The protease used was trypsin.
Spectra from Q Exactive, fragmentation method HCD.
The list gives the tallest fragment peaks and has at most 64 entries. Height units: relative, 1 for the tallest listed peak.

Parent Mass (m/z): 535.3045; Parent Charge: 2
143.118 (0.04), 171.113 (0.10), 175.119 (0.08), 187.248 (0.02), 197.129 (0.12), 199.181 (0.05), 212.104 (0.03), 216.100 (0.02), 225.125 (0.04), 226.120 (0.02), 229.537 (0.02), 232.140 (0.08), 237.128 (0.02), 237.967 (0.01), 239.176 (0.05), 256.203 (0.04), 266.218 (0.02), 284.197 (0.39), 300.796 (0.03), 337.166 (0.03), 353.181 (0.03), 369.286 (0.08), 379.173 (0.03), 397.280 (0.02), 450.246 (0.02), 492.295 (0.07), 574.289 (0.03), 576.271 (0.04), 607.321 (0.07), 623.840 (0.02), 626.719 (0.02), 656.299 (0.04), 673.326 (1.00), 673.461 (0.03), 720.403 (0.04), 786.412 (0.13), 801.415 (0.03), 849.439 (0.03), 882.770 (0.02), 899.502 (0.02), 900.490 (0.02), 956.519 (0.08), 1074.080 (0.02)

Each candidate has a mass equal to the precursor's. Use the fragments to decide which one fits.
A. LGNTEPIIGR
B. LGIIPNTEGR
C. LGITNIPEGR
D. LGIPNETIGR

Choice B (LGIIPNTEGR). Matched b and y ions: 6 for A, 12 for B, 8 for C and 8 for D.

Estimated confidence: 0.99
Labelled peaks: 143.118 [a2] | 171.113 [b2] | 175.119 [y1] | 212.104 [PN internal] | 216.100 [NT internal] | 232.140 [y2] | 256.203 [a3] | 284.197 [b3] | 337.166 [y6^2+] | 369.286 [a4] | 397.280 [b4] | 450.246 [y8^2+] | 576.271 [y5] | 656.299 [y6-NH3] | 673.326 [y6] | 786.412 [y7] | 899.502 [y8] | 956.519 [y9]